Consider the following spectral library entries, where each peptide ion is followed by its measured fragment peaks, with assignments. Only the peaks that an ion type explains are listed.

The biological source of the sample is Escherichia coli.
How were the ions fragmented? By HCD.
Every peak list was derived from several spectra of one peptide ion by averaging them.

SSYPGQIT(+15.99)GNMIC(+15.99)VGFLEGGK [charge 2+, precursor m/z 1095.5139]
129.102 14 y1-H2O
136.076 61 Y immonium
147.113 14 y1
204.135 14 y2
261.156 90 y3
283.140 100 PGQ internal
320.124 16 b3-H2O
390.198 51 y4
396.224 44 PGQI internal
503.282 54 y5
602.257 20 b6-H2O
620.268 18 b6
650.348 19 y6
707.372 72 y7
715.339 16 b7-H2O
733.350 16 b7
806.437 29 y8
ID confidence: almost certain, 99%